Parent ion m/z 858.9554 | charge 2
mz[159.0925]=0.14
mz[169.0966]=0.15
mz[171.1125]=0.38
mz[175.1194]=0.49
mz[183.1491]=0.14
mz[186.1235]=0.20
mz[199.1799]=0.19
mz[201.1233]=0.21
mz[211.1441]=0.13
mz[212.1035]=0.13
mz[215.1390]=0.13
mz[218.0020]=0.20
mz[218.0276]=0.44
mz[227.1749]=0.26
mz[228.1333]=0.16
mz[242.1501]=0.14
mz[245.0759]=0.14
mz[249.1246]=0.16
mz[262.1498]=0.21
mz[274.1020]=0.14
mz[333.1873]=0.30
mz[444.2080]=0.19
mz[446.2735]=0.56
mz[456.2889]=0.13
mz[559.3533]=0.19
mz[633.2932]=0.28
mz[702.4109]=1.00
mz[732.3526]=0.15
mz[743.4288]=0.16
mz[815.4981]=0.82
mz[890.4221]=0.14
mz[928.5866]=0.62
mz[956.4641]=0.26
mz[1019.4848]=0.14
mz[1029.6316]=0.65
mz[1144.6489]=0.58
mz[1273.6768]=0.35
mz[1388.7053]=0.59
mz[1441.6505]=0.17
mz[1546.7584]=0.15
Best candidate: GLGTDEDTLIE[+14.0157]ILASR
Match confidence: highly likely
PTMs: methylation on E11
Calculated mass: 1715.8941 Da
Error: +1.2 ppm
Source protein: Annexin A1 (ANXA1, P04083)
Protein positions: 129-144
Neutral mass: 1715.896 Da
Stretches of unproven order: G1-L2
Peak annotations:
  171.1125 b2+
  175.1194 y1+
  199.1799 internal LI-CO
  215.1390 internal TL
  227.1749 internal LI
  228.1333 b3+
  245.0759 internal DE
  262.1498 y2+
  274.1020 internal GTD
  333.1873 y3+
  444.2080 b5+
  446.2735 y4+
  456.2889 y8-NH3++
  559.3533 y5+
  702.4109 y6+
  815.4981 y7+
  928.5866 y8+
  1029.6316 y9+
  1144.6489 y10+
  1273.6768 y11+
  1388.7053 y12+

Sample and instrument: Organism(s): Homo sapiens. Sample conditions: material: cells; extract: streptavidin pull-down of biotinylated proteins. Proteins were subjected to digestion with trypsin. Mass spectrometer used: Q Exactive HF. Multiply charged fragments may be listed at their singly charged m/z, since the data were charge-deconvoluted.